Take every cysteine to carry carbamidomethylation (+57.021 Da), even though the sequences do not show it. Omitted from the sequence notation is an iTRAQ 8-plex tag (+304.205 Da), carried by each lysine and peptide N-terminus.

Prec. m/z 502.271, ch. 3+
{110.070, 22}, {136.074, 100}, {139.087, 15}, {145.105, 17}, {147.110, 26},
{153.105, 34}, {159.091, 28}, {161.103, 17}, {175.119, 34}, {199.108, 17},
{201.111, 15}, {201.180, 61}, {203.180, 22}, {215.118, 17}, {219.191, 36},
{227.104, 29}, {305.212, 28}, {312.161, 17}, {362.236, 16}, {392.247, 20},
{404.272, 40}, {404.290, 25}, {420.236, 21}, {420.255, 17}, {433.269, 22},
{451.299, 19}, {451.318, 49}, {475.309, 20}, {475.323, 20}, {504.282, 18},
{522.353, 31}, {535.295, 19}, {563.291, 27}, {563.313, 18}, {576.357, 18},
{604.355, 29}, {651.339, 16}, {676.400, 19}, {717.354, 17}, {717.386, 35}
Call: SAIDYFEVTR (95%)
Modified residues: only the fixed ones
Elemental formula: C61[13C]7H105N16[15N]O21
Theoretical neutral mass: 1503.7876 Da
Precursor neutral mass: 1503.791 Da
Fragment matches: [(136.07, "imm. Y"), (175.12, "y1"), (305.21, "tag ion"), (392.25, "b1"), (504.28, "y4"), (576.36, "b3"), (651.34, "y5")]

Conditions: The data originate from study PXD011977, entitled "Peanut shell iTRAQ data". Sample source (organism): Arachis hypogaea. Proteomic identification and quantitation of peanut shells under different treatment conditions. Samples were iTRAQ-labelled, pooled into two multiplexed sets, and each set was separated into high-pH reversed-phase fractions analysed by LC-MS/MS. Recorded for this sample: run type: fraction series; material: shell; extract: high-pH reversed-phase peptide fraction; itraq channels: mixed treatment conditions. Proteolysis: trypsin. The instrument in this experiment was TripleTOF 5600.